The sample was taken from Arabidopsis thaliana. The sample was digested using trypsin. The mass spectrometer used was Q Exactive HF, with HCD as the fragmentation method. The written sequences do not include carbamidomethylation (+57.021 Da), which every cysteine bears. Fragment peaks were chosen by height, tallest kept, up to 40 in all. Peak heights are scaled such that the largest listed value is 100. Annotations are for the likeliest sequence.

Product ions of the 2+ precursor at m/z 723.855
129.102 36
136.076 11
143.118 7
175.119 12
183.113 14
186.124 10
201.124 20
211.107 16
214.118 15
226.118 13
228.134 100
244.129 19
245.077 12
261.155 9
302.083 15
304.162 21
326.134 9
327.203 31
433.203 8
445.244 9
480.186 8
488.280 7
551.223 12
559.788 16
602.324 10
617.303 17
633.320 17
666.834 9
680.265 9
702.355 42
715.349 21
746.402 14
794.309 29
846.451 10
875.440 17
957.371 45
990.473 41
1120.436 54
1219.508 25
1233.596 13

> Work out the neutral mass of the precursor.
The calculation (m/z − 1.00728) × 2 returns 1445.695 Da.

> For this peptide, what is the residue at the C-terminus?
Arginine, R.

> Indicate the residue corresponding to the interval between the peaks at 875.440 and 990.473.
Observed 115.033, residue mass 115.027, matched to aspartate (D).

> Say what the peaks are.
  990.473 y8
  715.349 precursor-NH3^2+
  304.162 y2
  633.320 y5
  875.440 y7
  617.303 y10^2+
  559.788 y9^2+
  214.118 b2
  746.402 y6
  1233.596 y10
  175.119 y1
  186.124 a2
  666.834 y11^2+
  433.203 y3

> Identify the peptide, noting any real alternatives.
[+43.0058]-AVDKDELTVEER
Assignment confidence: high

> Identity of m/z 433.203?
m/z 433.203 is y3: the last 3 residues (EER), charge 1+.

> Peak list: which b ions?
b2.

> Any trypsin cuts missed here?
Missed after K4; count 1.

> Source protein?
14-3-3-like protein GF14 phi (GRF4, P46077), residues 40 to 51 (shared; other genes: 6).